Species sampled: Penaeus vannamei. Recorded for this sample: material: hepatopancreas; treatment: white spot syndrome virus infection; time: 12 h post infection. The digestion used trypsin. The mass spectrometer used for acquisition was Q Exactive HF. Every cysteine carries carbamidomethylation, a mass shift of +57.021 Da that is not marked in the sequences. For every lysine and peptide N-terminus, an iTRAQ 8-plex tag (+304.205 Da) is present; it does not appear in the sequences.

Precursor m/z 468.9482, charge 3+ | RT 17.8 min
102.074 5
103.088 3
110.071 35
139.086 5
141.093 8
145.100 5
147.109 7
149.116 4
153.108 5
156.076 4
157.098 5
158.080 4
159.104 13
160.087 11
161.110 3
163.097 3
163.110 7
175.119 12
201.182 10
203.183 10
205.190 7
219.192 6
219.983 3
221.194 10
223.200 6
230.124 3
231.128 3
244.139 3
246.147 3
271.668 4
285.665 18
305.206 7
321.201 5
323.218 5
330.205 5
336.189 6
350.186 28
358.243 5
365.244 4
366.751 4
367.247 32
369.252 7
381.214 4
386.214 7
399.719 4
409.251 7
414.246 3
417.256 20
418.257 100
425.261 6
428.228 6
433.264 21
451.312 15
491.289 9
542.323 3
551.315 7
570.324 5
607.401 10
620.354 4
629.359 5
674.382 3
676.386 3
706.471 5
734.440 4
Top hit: QHEVGVK
Probability correct: 98%
Other possibilities: n/a
Mass error: -8.4 ppm; Share of listed intensity explained: 45%; Backbone bonds with an ion: 6 of 6; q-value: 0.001; Observed mass: 1403.823 Da; Cleavage: one end was not made by the enzyme
Peaks accounted for: 418.257 (y5²⁺) | 110.071 (imm. H) | 350.186 (b3²⁺) | 433.264 (b1) | 285.665 (b2²⁺) | 451.312 (y1) | 607.401 (y3) | 409.251 (y5-H2O²⁺) | 305.206 (intact tag) | 428.228 (b5²⁺) | 706.471 (y4) | 570.324 (b2) | 399.719 (b4²⁺) | 542.323 (a2)